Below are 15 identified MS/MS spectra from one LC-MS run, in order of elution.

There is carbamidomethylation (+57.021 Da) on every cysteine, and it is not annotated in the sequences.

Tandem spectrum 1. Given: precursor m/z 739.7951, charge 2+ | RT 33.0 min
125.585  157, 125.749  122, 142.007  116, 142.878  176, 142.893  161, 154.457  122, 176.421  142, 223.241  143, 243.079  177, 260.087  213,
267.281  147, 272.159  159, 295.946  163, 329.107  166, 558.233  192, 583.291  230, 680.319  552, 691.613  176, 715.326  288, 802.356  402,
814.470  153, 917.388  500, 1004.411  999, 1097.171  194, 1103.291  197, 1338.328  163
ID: DGSSQSDSGEEQSR[+10.0083]
Probability correct: 90%
Other candidates: none close
Elemental formula: C47[13C]6H85N15[15N]4O30 | Backbone bonds with an ion: 6 of 13 | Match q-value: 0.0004 | Source protein: Splicing factor Cactin (CACTIN, Q8WUQ7)
Marked peaks:
mz,ion
272.159,y2 +SR[+10.0083]
715.326,y6
802.356,y7 +S
917.388,y8 +D
1004.411,y9 +S
260.087,b3 +DGS
558.233,y10-17^2+
329.107,b4-18

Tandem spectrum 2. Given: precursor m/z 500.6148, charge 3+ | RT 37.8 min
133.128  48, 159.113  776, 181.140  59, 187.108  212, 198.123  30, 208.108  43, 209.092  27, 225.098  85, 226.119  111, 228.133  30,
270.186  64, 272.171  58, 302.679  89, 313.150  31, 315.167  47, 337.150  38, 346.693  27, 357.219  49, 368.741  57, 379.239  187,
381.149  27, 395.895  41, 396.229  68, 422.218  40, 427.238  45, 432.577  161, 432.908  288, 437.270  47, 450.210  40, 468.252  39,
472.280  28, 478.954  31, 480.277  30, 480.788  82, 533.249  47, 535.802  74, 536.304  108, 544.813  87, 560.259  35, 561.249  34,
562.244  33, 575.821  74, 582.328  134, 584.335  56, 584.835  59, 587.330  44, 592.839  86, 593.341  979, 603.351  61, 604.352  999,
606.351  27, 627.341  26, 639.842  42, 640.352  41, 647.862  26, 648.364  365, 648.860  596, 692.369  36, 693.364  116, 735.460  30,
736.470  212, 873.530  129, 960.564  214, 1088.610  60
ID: SVQPQSHK[+4.0251]PQPTR[+6.0201]
Probability correct: 99%
Other candidates: none close
Elemental formula: C57[13C]6H100[2H]4N22O20 | Backbone bonds with an ion: 9 of 12 | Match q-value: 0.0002 | Source protein: La-related protein 1 (LARP1, Q6PKG0)
Marked peaks:
mz,ion
181.140,y1 +R[+6.0201]
379.239,y3 +PT
604.352,y5 +PQ
302.679,y5^2+
736.470,y6 +K[+4.0251]
368.741,y6^2+
873.530,y7 +H
437.270,y7^2+
960.564,y8 +S
480.788,y8^2+
544.813,y9^2+ +Q
593.341,y10^2+ +P
395.895,y10^3+
187.108,b2 +SV
315.167,b3 +Q
587.330,y5-17
536.304,y9-17^2+
584.335,y10-18^2+
648.364,y11-18^2+
648.860,y11-17^2+
159.113,a2
198.123,internal-QP-28
225.098,internal-SH
226.119,internal-QP
228.133,internal-VQ
270.186,internal-HK[+4.0251]
313.150,internal-PQS
357.219,internal-SHK[+4.0251]
450.210,internal-PQSH
582.328,internal-PQSHK[+4.0251]
584.835,y10-18^2+ isotope

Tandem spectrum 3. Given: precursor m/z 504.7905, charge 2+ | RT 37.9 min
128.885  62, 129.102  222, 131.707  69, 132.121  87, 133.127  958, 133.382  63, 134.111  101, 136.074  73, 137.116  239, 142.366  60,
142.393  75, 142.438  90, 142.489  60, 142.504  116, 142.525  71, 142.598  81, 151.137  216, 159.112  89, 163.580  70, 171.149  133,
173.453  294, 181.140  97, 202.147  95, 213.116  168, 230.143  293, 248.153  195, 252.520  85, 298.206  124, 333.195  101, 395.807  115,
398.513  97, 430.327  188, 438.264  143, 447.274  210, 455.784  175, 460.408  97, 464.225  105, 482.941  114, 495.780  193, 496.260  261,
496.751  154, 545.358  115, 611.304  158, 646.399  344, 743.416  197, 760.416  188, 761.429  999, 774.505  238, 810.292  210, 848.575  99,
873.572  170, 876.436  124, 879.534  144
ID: DK[+4.0251]DTDK[+4.0251]FK[+4.0251]
Probability correct: 99%
Other candidates: none close
Elemental formula: C43H57[2H]12N11O16 | Backbone bonds with an ion: 7 of 7 | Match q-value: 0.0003 | Source protein: Eukaryotic translation initiation factor 4H (EIF4H, Q15056)
Marked peaks:
mz,ion
151.137,y1 +K[+4.0251]
298.206,y2 +F
430.327,y3 +K[+4.0251]
545.358,y4 +D
646.399,y5 +T
761.429,y6 +D
447.274,y7^2+ +K[+4.0251]
248.153,b2 +DK[+4.0251]
464.225,b4 +DT
133.127,y1-18
134.111,y1-17
743.416,y6-18
438.264,y7-18^2+
230.143,b2-18
495.780,prec-18^2+

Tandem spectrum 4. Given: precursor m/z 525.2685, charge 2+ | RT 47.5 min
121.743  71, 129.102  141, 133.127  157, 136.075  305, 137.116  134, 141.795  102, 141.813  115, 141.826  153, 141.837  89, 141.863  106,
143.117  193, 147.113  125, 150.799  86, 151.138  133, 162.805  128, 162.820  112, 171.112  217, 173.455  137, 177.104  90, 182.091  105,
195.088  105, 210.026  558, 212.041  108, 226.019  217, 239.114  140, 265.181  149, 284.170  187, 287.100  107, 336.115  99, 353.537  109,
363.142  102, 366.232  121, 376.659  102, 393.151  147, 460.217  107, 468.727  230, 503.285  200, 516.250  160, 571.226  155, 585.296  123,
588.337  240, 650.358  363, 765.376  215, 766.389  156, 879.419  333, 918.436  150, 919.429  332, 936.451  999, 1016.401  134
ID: LGNDFHTNK[+4.0251]
Probability correct: 99%
Other candidates: none close
Elemental formula: C45H64[2H]4N14O15 | Backbone bonds with an ion: 8 of 8 | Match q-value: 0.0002 | Source protein: Small ribosomal subunit protein eS17 (RPS17, P08708)
Marked peaks:
mz,ion
151.138,y1 +K[+4.0251]
265.181,y2 +N
366.232,y3 +T
503.285,y4 +H
650.358,y5 +F
765.376,y6 +D
879.419,y7 +N
936.451,y8 +G
468.727,y8^2+
171.112,b2 +LG
133.127,y1-18
918.436,y8-18
919.429,y8-17
460.217,y8-17^2+
143.117,a2
239.114,internal-HT
287.100,internal-GND

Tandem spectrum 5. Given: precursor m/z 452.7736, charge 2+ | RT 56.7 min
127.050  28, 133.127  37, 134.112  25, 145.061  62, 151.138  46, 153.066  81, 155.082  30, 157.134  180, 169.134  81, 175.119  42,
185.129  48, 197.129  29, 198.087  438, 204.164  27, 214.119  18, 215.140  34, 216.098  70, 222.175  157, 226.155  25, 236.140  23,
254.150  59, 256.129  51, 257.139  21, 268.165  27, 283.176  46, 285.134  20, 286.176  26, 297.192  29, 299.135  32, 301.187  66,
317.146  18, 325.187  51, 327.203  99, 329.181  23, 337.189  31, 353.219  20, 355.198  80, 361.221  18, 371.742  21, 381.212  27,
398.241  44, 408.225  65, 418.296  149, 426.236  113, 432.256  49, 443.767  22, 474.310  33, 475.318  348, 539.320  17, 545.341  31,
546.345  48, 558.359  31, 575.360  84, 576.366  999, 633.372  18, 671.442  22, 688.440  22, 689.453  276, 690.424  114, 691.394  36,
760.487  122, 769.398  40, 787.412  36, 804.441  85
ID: GSAITGPVAK[+4.0251]
Probability correct: 99%
Other candidates: none close
Elemental formula: C39H65[2H]4N11O13 | Backbone bonds with an ion: 7 of 9 | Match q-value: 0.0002 | Source protein: Large ribosomal subunit protein uL14 (RPL23, P62829)
Marked peaks:
mz,ion
151.138,y1 +K[+4.0251]
222.175,y2 +A
418.296,y4 +PV
475.318,y5 +G
576.366,y6 +T
689.453,y7 +I
760.487,y8 +A
145.061,b2 +GS
216.098,b3 +A
329.181,b4 +I
133.127,y1-18
134.112,y1-17
204.164,y2-18
558.359,y6-18
671.442,y7-18
371.742,y8-18^2+
127.050,b2-18
198.087,b3-18
301.187,a4
443.767,prec-18^2+
155.082,internal-GP
157.134,internal-AI-28
169.134,internal-PV-28
185.129,internal-AI
197.129,internal-PV
215.140,internal-IT
254.150,internal-GPV
256.129,internal-TGP
268.165,internal-PVA
286.176,internal-AIT
325.187,internal-GPVA
355.198,internal-TGPV

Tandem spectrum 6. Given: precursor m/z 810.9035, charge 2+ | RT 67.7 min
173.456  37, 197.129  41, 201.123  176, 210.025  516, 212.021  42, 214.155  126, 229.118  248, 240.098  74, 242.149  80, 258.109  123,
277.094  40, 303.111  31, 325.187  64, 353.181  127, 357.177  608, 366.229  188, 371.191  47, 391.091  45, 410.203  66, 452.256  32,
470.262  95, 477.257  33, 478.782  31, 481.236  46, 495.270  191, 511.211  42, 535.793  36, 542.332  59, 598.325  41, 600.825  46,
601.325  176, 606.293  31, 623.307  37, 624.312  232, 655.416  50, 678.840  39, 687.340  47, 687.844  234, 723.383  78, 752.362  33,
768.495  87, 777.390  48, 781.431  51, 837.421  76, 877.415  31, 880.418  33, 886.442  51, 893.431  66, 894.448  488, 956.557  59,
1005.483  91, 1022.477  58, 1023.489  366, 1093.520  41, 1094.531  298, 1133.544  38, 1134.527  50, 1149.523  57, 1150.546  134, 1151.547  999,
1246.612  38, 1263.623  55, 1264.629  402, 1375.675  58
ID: VEQLGAEGNVEESQK[+4.0251]
Probability correct: 99%
Other candidates: none close
Elemental formula: C66H105[2H]4N19O28 | Backbone bonds with an ion: 11 of 14 | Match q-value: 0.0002 | Source protein: Putative RNA-binding protein Luc7-like 2 (LUC7L2, Q9Y383)
Marked peaks:
mz,ion
366.229,y3 +SQK[+4.0251]
495.270,y4 +E
624.312,y5 +E
723.383,y6 +V
837.421,y7 +N
894.448,y8 +G
1023.489,y9 +E
1094.531,y10 +A
1151.547,y11 +G
1264.629,y12 +L
229.118,b2 +VE
357.177,b3 +Q
470.262,b4 +L
598.325,b6 +GA
477.257,y4-18
877.415,y8-17
1005.483,y9-18
1133.544,y11-18
1134.527,y11-17
1246.612,y12-18
1375.675,y13-17
687.844,y13-18^2+
752.362,y14-18^2+
452.256,b4-18
880.418,b9-18
201.123,a2
214.155,internal-QL-28
240.098,internal-EQ-18
242.149,internal-QL
258.109,internal-EQ
353.181,internal-EQL-18
371.191,internal-EQL

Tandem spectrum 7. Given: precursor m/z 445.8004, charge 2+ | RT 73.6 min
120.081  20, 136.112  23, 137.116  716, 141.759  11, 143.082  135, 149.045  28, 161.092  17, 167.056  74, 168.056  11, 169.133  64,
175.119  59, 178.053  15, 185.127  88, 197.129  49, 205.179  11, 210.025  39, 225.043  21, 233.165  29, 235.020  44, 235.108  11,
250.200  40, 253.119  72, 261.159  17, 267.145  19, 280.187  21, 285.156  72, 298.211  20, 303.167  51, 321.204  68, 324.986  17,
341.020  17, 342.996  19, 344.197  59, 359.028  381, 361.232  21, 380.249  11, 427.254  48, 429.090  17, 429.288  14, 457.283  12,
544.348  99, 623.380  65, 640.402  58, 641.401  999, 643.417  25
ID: LK[+8.0142]PVFIR[+10.0083]
Probability correct: 90%
Other candidates: none close
Elemental formula: C31[13C]12H73N5[15N]6O8 | Backbone bonds with an ion: 4 of 6 | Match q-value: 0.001 | Source protein: Microfibrillar-associated protein 1 (MFAP1, P55081)
Marked peaks:
mz,ion
185.127,y1 +R[+10.0083]
298.211,y2 +I
544.348,y4 +VF
641.401,y5 +P
321.204,y5^2+
250.200,b2 +LK[+8.0142]
344.197,internal-PVF
457.283,internal-PVFI
120.081,F immonium

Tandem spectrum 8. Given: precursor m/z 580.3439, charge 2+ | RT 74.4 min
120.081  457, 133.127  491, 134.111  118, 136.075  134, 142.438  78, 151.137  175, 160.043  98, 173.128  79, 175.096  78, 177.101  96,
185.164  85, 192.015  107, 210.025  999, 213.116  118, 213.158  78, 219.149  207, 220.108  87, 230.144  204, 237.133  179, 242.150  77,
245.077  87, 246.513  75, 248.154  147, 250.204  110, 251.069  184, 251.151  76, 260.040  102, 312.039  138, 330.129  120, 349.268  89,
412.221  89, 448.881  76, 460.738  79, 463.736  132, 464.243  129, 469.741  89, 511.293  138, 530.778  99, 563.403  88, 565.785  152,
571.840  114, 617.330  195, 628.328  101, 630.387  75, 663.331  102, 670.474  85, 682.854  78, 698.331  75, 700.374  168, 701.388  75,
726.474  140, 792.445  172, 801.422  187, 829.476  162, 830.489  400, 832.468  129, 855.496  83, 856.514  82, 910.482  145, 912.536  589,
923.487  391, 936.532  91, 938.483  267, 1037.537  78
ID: DK[+4.0251]GEYTLVVK[+4.0251]
Probability correct: 99%
Other candidates: none close
Elemental formula: C52H78[2H]8N12O17 | Backbone bonds with an ion: 8 of 9 | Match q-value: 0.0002 | Source protein: Filamin-A (FLNA, P21333)
Marked peaks:
mz,ion
151.137,y1 +K[+4.0251]
250.204,y2 +V
349.268,y3 +V
563.403,y5 +TL
726.474,y6 +Y
855.496,y7 +E
912.536,y8 +G
248.154,b2 +DK[+4.0251]
698.331,b6
910.482,b8 +LV
133.127,y1-18
134.111,y1-17
230.144,b2-18
571.840,prec-17^2+
136.075,Y immonium

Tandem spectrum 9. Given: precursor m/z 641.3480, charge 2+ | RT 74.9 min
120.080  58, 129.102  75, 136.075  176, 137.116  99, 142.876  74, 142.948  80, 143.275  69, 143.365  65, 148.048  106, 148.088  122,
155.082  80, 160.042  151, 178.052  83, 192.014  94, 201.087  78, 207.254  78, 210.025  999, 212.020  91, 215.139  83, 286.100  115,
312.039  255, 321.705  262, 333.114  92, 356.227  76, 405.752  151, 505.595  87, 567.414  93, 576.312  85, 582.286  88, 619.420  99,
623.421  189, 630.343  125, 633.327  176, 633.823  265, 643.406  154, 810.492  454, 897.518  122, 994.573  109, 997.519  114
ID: AESPSPAPPPGLR[+6.0201]
Probability correct: 85%
Other candidates: none close
Elemental formula: C50[13C]6H90N16O18 | Backbone bonds with an ion: 5 of 12 | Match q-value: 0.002 | Source protein: Spindlin interactor and repressor of chromatin-binding protein (SPINDOC, Q9BUA3)
Marked peaks:
mz,ion
321.705,y6^2+
810.492,y8 +PA
405.752,y8^2+
897.518,y9 +S
994.573,y10 +P
201.087,b2 +AE

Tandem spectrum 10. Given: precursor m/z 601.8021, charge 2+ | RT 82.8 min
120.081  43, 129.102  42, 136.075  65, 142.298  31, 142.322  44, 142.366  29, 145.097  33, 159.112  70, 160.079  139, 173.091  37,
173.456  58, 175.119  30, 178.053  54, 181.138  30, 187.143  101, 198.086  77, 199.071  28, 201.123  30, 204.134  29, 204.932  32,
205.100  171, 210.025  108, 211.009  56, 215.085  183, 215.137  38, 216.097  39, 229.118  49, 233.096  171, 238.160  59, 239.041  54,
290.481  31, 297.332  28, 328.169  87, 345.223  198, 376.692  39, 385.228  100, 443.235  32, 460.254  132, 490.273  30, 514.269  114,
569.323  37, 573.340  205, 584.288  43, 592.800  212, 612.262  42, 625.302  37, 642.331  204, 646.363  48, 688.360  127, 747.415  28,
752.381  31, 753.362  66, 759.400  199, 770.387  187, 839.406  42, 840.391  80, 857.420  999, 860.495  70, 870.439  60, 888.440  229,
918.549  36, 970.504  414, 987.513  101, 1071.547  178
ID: MTISQQEFGR[+6.0201]
Probability correct: 99%
Other candidates: none close
Elemental formula: C44[13C]6H81N15O17S | Backbone bonds with an ion: 9 of 9 | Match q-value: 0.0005 | Source protein: 26S proteasome non-ATPase regulatory subunit 4 (PSMD4, P55036)
Marked peaks:
mz,ion
181.138,y1 +R[+6.0201]
238.160,y2 +G
385.228,y3 +F
514.269,y4 +E
642.331,y5 +Q
770.387,y6 +Q
857.420,y7 +S
970.504,y8 +I
1071.547,y9 +T
233.096,b2 +MT
625.302,y5-17
752.381,y6-18
753.362,y6-17
376.692,y6-18^2+
839.406,y7-18
840.391,y7-17
215.085,b2-18
328.169,b3-18
205.100,a2
592.800,prec-18^2+
187.143,internal-TI-28
198.086,internal-SQ-18
201.123,internal-IS
215.137,internal-TI
216.097,internal-SQ
120.081,F immonium

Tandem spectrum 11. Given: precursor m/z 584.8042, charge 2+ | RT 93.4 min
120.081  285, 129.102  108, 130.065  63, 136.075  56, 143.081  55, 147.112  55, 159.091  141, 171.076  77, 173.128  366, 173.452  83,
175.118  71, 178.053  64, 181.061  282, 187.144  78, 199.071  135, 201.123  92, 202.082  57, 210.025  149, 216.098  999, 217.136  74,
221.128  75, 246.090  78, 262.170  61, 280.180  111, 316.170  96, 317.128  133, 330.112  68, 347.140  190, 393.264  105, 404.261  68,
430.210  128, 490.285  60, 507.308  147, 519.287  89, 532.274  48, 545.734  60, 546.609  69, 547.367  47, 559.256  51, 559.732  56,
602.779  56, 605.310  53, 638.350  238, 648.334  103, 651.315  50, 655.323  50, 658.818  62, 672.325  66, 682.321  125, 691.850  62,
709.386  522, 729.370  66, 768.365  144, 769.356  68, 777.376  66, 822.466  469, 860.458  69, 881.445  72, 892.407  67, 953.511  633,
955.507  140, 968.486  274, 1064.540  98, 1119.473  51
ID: SQMLAMNIEK[+4.0251]
Probability correct: 99%
Other candidates: none close
Elemental formula: C48H81[2H]4N13O16S2 | Backbone bonds with an ion: 7 of 9 | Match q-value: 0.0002 | Source protein: Eukaryotic translation initiation factor 3 subunit E (EIF3E, P60228)
Marked peaks:
mz,ion
280.180,y2 +EK[+4.0251]
393.264,y3 +I
507.308,y4 +N
638.350,y5 +M
709.386,y6 +A
822.466,y7 +L
953.511,y8 +M
216.098,b2 +SQ
347.140,b3 +M
262.170,y2-18
490.285,y4-17
1064.540,y9-17
199.071,b2-17
330.112,b3-17
246.090,internal-MN
316.170,internal-MLA
317.128,internal-AMN
430.210,internal-LAMN

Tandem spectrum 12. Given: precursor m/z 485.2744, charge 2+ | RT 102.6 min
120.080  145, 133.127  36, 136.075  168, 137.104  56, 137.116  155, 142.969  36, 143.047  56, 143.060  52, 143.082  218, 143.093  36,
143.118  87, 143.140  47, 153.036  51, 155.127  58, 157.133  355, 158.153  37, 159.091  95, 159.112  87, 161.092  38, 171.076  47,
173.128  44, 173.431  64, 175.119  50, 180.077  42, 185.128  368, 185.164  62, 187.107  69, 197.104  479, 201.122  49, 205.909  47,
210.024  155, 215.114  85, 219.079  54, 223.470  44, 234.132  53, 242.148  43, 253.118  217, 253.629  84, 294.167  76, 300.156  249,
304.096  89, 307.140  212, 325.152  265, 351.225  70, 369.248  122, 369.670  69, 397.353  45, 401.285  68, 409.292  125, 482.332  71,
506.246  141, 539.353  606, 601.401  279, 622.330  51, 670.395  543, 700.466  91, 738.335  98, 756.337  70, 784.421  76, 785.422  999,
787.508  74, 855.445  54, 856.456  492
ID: LADMGIAIR[+10.0083]
Probability correct: 99%
Other candidates: none close
Elemental formula: C35[13C]6H74N8[15N]4O12S | Backbone bonds with an ion: 7 of 8 | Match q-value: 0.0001 | Source protein: RNA-splicing ligase RtcB homolog (RTCB, Q9Y3I0)
Marked peaks:
mz,ion
369.248,y3 +AIR[+10.0083]
482.332,y4 +I
539.353,y5 +G
670.395,y6 +M
856.456,y8 +AD
185.128,b2 +LA
300.156,b3 +D
785.422,b8
157.133,a2
242.148,internal-GIA
304.096,internal-DMG

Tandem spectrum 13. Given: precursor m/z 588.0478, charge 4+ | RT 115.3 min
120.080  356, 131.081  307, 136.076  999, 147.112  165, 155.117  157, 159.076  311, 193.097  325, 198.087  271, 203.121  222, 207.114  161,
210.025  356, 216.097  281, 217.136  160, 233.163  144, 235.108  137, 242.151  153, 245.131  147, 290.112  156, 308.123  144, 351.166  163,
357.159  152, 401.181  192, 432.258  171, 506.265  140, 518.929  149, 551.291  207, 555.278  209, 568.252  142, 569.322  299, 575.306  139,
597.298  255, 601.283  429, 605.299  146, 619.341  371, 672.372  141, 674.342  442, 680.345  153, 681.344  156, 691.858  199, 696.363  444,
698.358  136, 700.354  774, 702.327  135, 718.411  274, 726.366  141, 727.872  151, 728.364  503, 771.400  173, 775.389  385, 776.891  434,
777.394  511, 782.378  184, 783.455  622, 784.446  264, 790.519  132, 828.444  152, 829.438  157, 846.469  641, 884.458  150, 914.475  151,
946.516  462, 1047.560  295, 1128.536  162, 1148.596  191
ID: K[+8.0142]YWDVPPPGFEHITPMQYK[+8.0142]
Probability correct: 90%
Other candidates: none close
Elemental formula: C100[13C]12H157N21[15N]4O28S | Backbone bonds with an ion: 6 of 18 | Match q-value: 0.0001 | Source protein: Splicing factor U2AF 65 kDa subunit (U2AF2, P26368)
Marked peaks:
mz,ion
674.342,y5
775.389,y6 +T
728.364,y12^2+
776.891,y13^2+ +P
601.283,b4
700.354,b5 +V
357.159,internal-PMQ
401.181,internal-WDV
568.252,internal-PGFEH
120.080,F immonium
136.076,Y immonium
777.394,y13^2+ isotope

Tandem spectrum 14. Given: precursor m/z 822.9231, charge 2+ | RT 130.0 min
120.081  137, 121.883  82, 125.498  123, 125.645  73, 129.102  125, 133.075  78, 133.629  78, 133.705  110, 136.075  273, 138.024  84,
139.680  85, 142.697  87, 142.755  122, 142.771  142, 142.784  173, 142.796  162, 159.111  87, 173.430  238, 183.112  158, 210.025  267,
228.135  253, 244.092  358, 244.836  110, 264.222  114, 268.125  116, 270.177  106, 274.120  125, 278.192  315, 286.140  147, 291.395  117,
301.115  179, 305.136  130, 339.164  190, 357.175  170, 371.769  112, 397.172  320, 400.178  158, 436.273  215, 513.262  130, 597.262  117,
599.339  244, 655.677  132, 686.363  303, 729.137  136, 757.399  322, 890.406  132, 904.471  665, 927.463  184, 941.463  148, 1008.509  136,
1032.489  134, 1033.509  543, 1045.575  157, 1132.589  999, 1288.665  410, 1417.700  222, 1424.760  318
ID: LNEGVVEFASYGDLK[+4.0251]
Probability correct: 99%
Other candidates: none close
Elemental formula: C74H109[2H]4N17O25 | Backbone bonds with an ion: 10 of 14 | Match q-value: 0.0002 | Source protein: Serine/arginine-rich splicing factor 5 (SRSF5, Q13243)
Marked peaks:
mz,ion
264.222,y2 +LK[+4.0251]
436.273,y4 +GD
599.339,y5 +Y
686.363,y6 +S
757.399,y7 +A
904.471,y8 +F
1033.509,y9 +E
1132.589,y10 +V
1288.665,y12 +GV
1417.700,y13 +E
228.135,b2 +LN
357.175,b3 +E
513.262,b5 +GV
339.164,b3-18
397.172,b4-17
941.463,b9-18
244.092,internal-NE
286.140,internal-EGV
301.115,internal-NEG
120.081,F immonium
136.075,Y immonium

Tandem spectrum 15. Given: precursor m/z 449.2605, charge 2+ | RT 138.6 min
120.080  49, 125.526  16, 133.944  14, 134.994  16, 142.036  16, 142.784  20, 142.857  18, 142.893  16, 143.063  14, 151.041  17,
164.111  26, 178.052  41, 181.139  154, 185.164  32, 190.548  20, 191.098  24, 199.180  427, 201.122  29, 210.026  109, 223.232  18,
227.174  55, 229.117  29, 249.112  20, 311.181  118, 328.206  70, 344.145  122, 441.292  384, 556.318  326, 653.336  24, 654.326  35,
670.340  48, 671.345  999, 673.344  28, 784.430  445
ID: LLDDLFR[+6.0201]
Probability correct: 99%
Other candidates: none close
Elemental formula: C35[13C]6H66N10O12 | Backbone bonds with an ion: 6 of 6 | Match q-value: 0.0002 | Source protein: Apoptotic chromatin condensation inducer in the nucleus (ACIN1, Q9UKV3)
Marked peaks:
mz,ion
181.139,y1 +R[+6.0201]
328.206,y2 +F
441.292,y3 +L
556.318,y4 +D
671.345,y5 +D
784.430,y6 +L
227.174,b2 +LL
164.111,y1-17
311.181,y2-17
653.336,y5-18
199.180,a2
201.122,internal-LD-28
229.117,internal-LD
344.145,internal-LDD
120.080,F immonium

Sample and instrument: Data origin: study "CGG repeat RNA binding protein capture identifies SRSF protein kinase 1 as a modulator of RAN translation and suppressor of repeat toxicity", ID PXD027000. Species: Homo sapiens. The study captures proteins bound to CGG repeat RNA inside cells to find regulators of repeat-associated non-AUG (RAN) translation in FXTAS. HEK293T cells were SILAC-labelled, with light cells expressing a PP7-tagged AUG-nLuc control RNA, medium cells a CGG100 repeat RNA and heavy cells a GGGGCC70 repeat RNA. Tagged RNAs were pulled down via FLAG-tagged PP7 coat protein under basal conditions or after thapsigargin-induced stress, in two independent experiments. Conditions of this sample: strain: HEK293T; material: cells; extract: FLAG pull-down of PP7-tagged RNA. Protein cleavage by trypsin. How were the spectra acquired? On Orbitrap Fusion, using HCD.